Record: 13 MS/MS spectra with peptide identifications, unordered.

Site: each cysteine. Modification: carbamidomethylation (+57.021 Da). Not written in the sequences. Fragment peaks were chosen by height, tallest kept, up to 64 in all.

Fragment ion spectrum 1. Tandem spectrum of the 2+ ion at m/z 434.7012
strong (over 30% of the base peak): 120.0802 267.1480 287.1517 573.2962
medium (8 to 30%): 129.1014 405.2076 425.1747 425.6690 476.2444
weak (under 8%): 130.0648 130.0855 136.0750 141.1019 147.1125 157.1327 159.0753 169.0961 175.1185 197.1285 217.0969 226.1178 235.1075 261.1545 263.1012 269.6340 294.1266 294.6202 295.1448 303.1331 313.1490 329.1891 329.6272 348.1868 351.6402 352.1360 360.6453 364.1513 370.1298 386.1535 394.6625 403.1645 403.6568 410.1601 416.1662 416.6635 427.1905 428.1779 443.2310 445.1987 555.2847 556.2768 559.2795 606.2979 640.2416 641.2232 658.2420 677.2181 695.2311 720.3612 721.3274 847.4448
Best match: FDYNGPR
Assignment confidence: probable
Also possible: none close
Organism: Caenorhabditis elegans
Peak annotations: 175.1185 y1 | 329.1891 y3 | 443.2310 y4 | 606.2979 y5 | 721.3274 y6 | 263.1012 b2 | 295.1448 y5-NH3++ | 235.1075 a2 | 120.0802 Imm-F | 136.0750 Imm-Y

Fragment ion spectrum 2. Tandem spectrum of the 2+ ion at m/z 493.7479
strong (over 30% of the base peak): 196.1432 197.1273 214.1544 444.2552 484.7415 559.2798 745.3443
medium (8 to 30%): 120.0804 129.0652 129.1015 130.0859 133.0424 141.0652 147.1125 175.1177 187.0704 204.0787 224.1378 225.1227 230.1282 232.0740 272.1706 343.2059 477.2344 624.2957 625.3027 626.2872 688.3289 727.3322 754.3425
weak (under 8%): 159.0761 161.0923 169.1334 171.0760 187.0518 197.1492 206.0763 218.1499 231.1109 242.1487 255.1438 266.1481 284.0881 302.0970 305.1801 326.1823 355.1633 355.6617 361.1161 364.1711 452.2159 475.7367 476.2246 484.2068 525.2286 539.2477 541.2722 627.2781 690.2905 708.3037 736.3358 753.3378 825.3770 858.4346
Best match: QIGEDTAPR
Assignment confidence: confident
Also possible: none close
Peak annotations: 175.1177 y1 | 272.1706 y2 | 343.2059 y3 | 444.2552 y4 | 559.2798 y5 | 688.3289 y6 | 745.3443 y7 | 858.4346 y8 | 242.1487 b2 | 255.1438 y2-NH3 | 326.1823 y3-NH3 | 541.2722 y5-H2O | 727.3322 y7-H2O | 364.1711 y7-H2O++ | 224.1378 b2-H2O | 225.1227 b2-NH3 | 525.2286 b5-H2O | 214.1544 a2 | 484.7415 parent-H2O++ | 159.0761 int(GE-CO) | 187.0704 int(GE) | 284.0881 int(GED-H2O) | 302.0970 int(GED)

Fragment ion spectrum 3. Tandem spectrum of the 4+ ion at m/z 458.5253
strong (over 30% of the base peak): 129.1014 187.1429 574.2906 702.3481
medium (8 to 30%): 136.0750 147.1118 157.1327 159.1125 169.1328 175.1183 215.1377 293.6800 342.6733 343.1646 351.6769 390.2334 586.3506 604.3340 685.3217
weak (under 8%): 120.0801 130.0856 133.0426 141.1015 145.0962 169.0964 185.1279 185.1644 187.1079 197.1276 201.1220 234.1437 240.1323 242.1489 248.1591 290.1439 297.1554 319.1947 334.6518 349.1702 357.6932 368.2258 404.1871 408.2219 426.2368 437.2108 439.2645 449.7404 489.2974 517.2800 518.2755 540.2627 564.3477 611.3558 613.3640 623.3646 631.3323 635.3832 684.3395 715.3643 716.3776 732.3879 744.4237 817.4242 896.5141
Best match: SVKPAQPVKPAAAPVAATK
Assignment confidence: confident
Also possible: none close
Organism: Caenorhabditis elegans
Peak annotations: 147.1118 y1 | 248.1591 y2 | 319.1947 y3 | 390.2334 y4 | 489.2974 y5 | 586.3506 y6 | 293.6800 y6++ | 896.5141 y10 | 187.1079 b2 | 242.1489 b5++ | 611.3558 b6 | 623.3646 b13++ | 129.1014 y1-H2O | 130.0856 y1-NH3 | 169.0964 b2-H2O | 159.1125 a2

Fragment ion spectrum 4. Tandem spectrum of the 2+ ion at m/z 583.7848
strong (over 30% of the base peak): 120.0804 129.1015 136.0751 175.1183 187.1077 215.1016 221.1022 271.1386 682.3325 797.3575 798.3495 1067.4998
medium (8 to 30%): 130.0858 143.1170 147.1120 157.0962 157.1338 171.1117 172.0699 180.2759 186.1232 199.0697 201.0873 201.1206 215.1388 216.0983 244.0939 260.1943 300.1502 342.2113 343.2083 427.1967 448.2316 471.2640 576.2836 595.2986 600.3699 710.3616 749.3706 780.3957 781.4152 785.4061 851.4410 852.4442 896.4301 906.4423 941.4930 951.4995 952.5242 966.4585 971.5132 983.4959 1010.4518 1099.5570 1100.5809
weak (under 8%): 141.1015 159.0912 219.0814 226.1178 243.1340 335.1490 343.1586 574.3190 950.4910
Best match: VGNVDSFLCR
Assignment confidence: confident
Also possible: none close
Organism: Caenorhabditis elegans
Peak annotations: 175.1183 y1 | 335.1490 y2 | 448.2316 y3 | 595.2986 y4 | 682.3325 y5 | 797.3575 y6 | 896.4301 y7 | 1067.4998 y9 | 157.0962 b2 | 271.1386 b3 | 129.1015 a2 | 120.0804 Imm-F

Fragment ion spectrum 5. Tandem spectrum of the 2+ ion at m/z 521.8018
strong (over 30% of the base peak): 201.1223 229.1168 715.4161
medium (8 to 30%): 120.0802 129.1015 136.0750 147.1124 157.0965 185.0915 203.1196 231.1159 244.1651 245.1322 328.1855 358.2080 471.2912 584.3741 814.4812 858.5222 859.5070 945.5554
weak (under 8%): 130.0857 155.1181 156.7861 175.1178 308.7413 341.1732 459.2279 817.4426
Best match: DLVMIINPK
Assignment confidence: confident
Also possible: none close
Organism: Caenorhabditis elegans
Peak annotations: 147.1124 y1 | 244.1651 y2 | 358.2080 y3 | 471.2912 y4 | 584.3741 y5 | 715.4161 y6 | 814.4812 y7 | 229.1168 b2 | 328.1855 b3 | 459.2279 b4 | 129.1015 y1-H2O | 130.0857 y1-NH3 | 201.1223 a2 | 203.1196 int(VM-CO) | 231.1159 int(VM) | 245.1322 int(MI)

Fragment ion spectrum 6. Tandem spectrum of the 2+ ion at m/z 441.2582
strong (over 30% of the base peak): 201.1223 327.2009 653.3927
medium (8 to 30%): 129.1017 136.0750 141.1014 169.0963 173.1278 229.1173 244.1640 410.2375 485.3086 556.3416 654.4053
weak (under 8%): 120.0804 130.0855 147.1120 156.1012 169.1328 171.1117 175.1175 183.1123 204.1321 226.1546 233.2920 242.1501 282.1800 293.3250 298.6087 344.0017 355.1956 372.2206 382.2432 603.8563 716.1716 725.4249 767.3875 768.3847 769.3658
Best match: DLPAIQPK
Assignment confidence: confident
Also possible: none close
Organism: Caenorhabditis elegans
Peak annotations: 147.1120 y1 | 244.1640 y2 | 372.2206 y3 | 485.3086 y4 | 556.3416 y5 | 653.3927 y6 | 327.2009 y6++ | 229.1173 b2 | 129.1017 y1-H2O | 130.0855 y1-NH3 | 226.1546 y2-H2O | 355.1956 y3-NH3 | 201.1223 a2 | 141.1014 int(PA-CO) | 169.0963 int(PA) | 242.1501 int(IQ) | 282.1800 int(LPA) | 410.2375 int(PAIQ)

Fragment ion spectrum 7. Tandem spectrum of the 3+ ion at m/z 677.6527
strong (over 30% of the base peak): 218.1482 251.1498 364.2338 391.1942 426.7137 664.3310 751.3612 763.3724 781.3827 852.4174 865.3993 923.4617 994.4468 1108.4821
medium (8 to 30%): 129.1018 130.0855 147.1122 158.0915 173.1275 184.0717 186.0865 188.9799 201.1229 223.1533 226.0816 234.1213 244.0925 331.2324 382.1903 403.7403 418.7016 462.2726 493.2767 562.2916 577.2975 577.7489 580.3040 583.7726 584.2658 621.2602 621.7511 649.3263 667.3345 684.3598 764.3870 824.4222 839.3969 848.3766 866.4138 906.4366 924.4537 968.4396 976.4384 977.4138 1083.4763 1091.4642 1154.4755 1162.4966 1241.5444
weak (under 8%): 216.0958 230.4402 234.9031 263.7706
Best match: LHIESSNAANENSSDMLAK
Assignment confidence: confident
Also possible: none close
Organism: Caenorhabditis elegans
Peak annotations: 147.1122 y1 | 218.1482 y2 | 331.2324 y3 | 462.2726 y4 | 577.2975 y5 | 664.3310 y6 | 751.3612 y7 | 865.3993 y8 | 994.4468 y9 | 1108.4821 y10 | 251.1498 b2 | 364.2338 b3 | 493.2767 b4 | 580.3040 b5 | 667.3345 b6 | 781.3827 b7 | 391.1942 b7++ | 852.4174 b8 | 426.7137 b8++ | 923.4617 b9 | 583.7726 b11++ | 129.1018 y1-H2O | 130.0855 y1-NH3 | 201.1229 y2-NH3 | 848.3766 y8-NH3 | 976.4384 y9-H2O | 977.4138 y9-NH3 | 1091.4642 y10-NH3 | 1162.4966 y11-NH3 | 562.2916 b5-H2O | 649.3263 b6-H2O | 763.3724 b7-H2O | 382.1903 b7-H2O++ | 906.4366 b9-NH3 | 223.1533 a2 | 824.4222 a8 | 158.0915 int(NA-CO) | 186.0865 int(NA) | 216.0958 int(NE-CO) | 226.0816 int(NE-H2O) | 244.0925 int(NE)

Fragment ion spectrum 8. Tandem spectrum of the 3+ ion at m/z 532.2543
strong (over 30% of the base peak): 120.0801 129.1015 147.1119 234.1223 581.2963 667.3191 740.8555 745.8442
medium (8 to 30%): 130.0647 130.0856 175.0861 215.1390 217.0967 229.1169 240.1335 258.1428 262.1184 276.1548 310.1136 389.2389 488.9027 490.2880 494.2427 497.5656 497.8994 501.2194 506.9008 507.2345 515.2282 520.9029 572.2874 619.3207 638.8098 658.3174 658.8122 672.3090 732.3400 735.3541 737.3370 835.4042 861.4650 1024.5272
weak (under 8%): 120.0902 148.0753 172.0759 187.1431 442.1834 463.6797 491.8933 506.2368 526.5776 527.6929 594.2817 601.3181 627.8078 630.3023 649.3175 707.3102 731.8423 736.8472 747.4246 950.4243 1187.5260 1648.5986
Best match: NFGDHYNKETLEK
Assignment confidence: confident
Also possible: none close
Peak annotations: 147.1119 y1 | 276.1548 y2 | 389.2389 y3 | 490.2880 y4 | 619.3207 y5 | 747.4246 y6 | 861.4650 y7 | 1024.5272 y8 | 581.2963 y9++ | 638.8098 y10++ | 667.3191 y11++ | 740.8555 y12++ | 494.2427 y12+++ | 262.1184 b2 | 129.1015 y1-H2O | 130.0856 y1-NH3 | 258.1428 y2-H2O | 601.3181 y5-H2O | 572.2874 y9-H2O++ | 630.3023 y10-NH3++ | 658.3174 y11-H2O++ | 658.8122 y11-NH3++ | 731.8423 y12-H2O++ | 732.3400 y12-NH3++ | 234.1223 a2 | 526.5776 parent-NH3+++ | 187.1431 int(TL-CO) | 215.1390 int(TL) | 310.1136 int(GDH) | 120.0801 Imm-F

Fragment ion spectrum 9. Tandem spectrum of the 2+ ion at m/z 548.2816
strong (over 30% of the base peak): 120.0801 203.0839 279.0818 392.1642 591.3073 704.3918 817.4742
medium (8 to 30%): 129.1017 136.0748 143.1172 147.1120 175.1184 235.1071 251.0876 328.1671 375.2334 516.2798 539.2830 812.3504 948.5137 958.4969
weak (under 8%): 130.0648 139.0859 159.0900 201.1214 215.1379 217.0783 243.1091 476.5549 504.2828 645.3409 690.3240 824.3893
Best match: M[+15.9949]MIISELSR
Assignment confidence: probable
Also possible: none close
Organism: Caenorhabditis elegans
Peak annotations: 175.1184 y1 | 375.2334 y3 | 591.3073 y5 | 704.3918 y6 | 817.4742 y7 | 948.5137 y8 | 279.0818 b2 | 392.1642 b3 | 328.1671 b3-CH4SO | 251.0876 a2 | 516.2798 parent-CH4SO++ | 201.1214 int(IS)

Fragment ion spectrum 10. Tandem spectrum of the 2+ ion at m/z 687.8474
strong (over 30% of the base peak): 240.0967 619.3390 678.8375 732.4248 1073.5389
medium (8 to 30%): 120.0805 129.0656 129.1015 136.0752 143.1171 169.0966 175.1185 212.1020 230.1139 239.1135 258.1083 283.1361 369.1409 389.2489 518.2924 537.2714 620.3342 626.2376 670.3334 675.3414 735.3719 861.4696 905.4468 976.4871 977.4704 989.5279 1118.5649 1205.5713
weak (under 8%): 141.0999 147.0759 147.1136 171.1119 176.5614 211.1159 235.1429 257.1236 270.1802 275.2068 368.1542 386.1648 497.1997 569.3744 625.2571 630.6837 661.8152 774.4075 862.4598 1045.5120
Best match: QQEQELTETLR
Assignment confidence: confident
Also possible: none close
Organism: Caenorhabditis elegans
Peak annotations: 175.1185 y1 | 389.2489 y3 | 518.2924 y4 | 619.3390 y5 | 732.4248 y6 | 861.4696 y7 | 989.5279 y8 | 1118.5649 y9 | 257.1236 b2 | 386.1648 b3 | 239.1135 b2-H2O | 240.0967 b2-NH3 | 368.1542 b3-H2O | 369.1409 b3-NH3 | 497.1997 b4-NH3 | 625.2571 b5-H2O | 626.2376 b5-NH3 | 678.8375 parent-H2O++ | 230.1139 int(QE-CO) | 258.1083 int(QE)

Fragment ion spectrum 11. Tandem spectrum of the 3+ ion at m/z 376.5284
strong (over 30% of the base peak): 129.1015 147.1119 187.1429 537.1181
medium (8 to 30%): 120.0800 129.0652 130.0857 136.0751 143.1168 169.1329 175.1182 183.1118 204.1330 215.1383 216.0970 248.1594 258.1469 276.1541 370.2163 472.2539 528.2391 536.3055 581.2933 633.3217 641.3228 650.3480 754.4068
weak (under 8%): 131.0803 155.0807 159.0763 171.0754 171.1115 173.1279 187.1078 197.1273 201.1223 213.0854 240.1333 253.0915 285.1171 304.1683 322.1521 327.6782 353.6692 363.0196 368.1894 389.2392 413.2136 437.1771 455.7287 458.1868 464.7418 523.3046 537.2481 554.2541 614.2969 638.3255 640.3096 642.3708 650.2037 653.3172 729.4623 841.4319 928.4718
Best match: AGASSILDHEK
Assignment confidence: confident
Also possible: none close
Organism: Caenorhabditis elegans
Peak annotations: 147.1119 y1 | 276.1541 y2 | 413.2136 y3 | 528.2391 y4 | 641.3228 y5 | 754.4068 y6 | 841.4319 y7 | 928.4718 y8 | 464.7418 y8++ | 129.0652 b2 | 129.1015 y1-H2O | 130.0857 y1-NH3 | 258.1469 y2-H2O | 455.7287 y8-H2O++ | 216.0970 int(GAS)

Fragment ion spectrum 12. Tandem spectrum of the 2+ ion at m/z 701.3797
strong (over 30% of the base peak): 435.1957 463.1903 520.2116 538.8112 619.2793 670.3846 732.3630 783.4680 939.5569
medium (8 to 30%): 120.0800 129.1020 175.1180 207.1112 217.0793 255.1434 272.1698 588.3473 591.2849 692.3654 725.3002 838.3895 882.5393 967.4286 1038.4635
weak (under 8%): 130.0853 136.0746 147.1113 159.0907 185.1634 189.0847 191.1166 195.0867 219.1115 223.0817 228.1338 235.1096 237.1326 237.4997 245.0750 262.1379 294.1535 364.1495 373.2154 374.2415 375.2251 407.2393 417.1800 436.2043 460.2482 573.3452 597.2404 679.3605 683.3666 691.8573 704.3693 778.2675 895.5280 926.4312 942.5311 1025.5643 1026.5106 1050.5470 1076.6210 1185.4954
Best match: [-17.0265]-QDVHGVLPLSTPR
Assignment confidence: confident
Also possible: none close
Organism: Caenorhabditis elegans
Peak annotations: 175.1180 y1 | 272.1698 y2 | 373.2154 y3 | 460.2482 y4 | 670.3846 y6 | 783.4680 y7 | 882.5393 y8 | 939.5569 y9 | 1076.6210 y10 | 538.8112 y10++ | 588.3473 y11++ | 463.1903 b4 | 520.2116 b5 | 619.2793 b6 | 732.3630 b7 | 255.1434 y2-NH3 | 435.1957 a4 | 591.2849 a6 | 704.3693 a7 | 692.3654 parent-H2O++ | 189.0847 int(ST) | 195.0867 int(HG) | 237.1326 int(VH) | 294.1535 int(VHG) | 407.2393 int(HGVL)

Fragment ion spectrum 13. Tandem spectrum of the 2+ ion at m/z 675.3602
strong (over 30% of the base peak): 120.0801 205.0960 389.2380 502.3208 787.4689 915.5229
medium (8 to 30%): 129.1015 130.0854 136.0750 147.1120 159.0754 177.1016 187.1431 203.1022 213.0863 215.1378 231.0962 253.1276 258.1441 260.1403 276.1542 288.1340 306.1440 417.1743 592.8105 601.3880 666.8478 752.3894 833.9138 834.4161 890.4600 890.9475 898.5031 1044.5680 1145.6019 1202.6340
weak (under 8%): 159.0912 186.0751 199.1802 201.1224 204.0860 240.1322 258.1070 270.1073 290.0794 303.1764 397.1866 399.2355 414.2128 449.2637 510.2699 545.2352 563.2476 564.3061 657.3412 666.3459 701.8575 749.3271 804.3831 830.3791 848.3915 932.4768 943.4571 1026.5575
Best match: FGTEQWVLLEK
Assignment confidence: confident
Also possible: none close
Organism: Caenorhabditis elegans
Peak annotations: 147.1120 y1 | 276.1542 y2 | 389.2380 y3 | 502.3208 y4 | 601.3880 y5 | 787.4689 y6 | 915.5229 y7 | 1044.5680 y8 | 1202.6340 y10 | 205.0960 b2 | 306.1440 b3 | 563.2476 b5 | 749.3271 b6 | 848.3915 b7 | 129.1015 y1-H2O | 130.0854 y1-NH3 | 258.1441 y2-H2O | 898.5031 y7-NH3 | 449.2637 y7-H2O++ | 1026.5575 y8-H2O | 564.3061 y9-H2O++ | 592.8105 y10-H2O++ | 288.1340 b3-H2O | 417.1743 b4-H2O | 545.2352 b5-H2O | 830.3791 b7-H2O | 943.4571 b8-H2O | 177.1016 a2 | 666.3459 parent-H2O++ | 666.8478 parent-NH3++ | 159.0754 int(GT) | 203.1022 int(TE-CO) | 213.0863 int(TE-H2O) | 231.0962 int(TE) | 258.1070 int(EQ) | 399.2355 int(WVL) | 414.2128 int(QWV) | 120.0801 Imm-F | 159.0912 Imm-W

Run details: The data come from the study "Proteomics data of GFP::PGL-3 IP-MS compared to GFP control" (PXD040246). Material from Caenorhabditis elegans was analysed. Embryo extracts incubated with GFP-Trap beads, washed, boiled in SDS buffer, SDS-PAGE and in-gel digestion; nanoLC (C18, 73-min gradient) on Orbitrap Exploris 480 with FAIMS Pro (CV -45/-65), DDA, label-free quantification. The sample: material: embryos; treatment: heat stress (26 °C); extract: GFP-Trap immunoprecipitation. Digested with trypsin. Peptides were fragmented with HCD and the spectra were recorded on Orbitrap Exploris 480.